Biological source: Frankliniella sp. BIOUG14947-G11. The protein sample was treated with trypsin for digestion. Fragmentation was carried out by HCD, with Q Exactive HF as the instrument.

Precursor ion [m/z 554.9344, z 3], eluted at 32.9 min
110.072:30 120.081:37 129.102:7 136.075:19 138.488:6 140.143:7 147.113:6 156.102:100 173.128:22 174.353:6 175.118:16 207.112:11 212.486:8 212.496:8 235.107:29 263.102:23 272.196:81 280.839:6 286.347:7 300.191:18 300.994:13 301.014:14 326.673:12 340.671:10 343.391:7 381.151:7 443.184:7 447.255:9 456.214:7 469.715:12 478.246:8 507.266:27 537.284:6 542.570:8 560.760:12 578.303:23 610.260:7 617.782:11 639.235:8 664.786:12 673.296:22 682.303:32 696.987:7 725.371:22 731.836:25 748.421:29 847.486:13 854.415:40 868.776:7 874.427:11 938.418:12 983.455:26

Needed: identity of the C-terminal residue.
R = arginine.

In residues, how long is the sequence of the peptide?
13 amino acid residues.

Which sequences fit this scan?
K(+72.02)VENHEEFANAFR 0.90

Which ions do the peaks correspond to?
  175.118 y_1 +R
  507.266 y_4 +NAF
  578.303 y_5 +A
  725.371 y_6 +F
  854.415 y_7 +E
  983.455 y_8 +E
  560.760 y_9^2 +H
  617.782 y_10^2 +N
  682.303 y_11^2 +E
  731.836 y_12^2 +V
  300.191 b_2 +K(+72.02)V
  340.671 b_5^2 +ENH
  938.418 b_7 +EE
  469.715 b_7^2
  673.296 y_11-H2O^2
  173.128 a_1
  272.196 a_2
  381.151 internal-ENH
  110.072 Imm-H
  120.081 Imm-F

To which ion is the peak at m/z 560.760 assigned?
That peak, m/z 560.760, is y_9^2: the last 9 residues (HEEFANAFR), charge 2+.

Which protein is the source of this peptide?
Acetyl-CoA carboxylase isoform X1 (LOC113213728, A0A6J1T6Z1, Frankliniella occidentalis), residues 306 to 318.

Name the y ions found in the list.
y1, y4, y5, y6, y7, y8, y9, y10, y11 and y12.